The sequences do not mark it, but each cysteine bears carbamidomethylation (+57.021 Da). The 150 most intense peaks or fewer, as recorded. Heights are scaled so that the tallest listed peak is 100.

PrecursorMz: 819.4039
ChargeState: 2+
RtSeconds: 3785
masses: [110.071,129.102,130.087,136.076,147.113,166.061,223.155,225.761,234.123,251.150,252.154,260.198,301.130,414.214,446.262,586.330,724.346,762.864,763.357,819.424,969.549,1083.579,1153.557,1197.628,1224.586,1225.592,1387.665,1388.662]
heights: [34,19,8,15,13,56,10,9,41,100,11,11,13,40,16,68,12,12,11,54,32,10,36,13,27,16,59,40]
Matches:
* IHYAGMLQYDGELK (99%)
Mods: none; Elemental formula: C74H112N18O22S; Taxon: Solanum lycopersicum; Order not fixed by the main ion series: G5-Q8, Y9-D10, G11-E12
Ion assignments: Imm-H (110.071), y1-H2O (129.102), y1-NH3 (130.087), Imm-Y (136.076), y1 (147.113), a2 (223.155), b2 (251.150), b2 isotope (252.154), y2 (260.198), int. HY (301.130), b3 (414.214), y4 (446.262), y6 (724.346), y13^2 (762.864), y10 (1153.557), y11 (1224.586), y11 isotope (1225.592), y12 (1387.665), y12 isotope (1388.662)

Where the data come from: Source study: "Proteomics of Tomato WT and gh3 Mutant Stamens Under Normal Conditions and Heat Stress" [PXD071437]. Sample origin: Solanum lycopersicum. Sample conditions: strain: Micro-Tom; material: stamens from 10 mm floral buds. The proteins had been digested by trypsin. The peptides were measured on Q Exactive.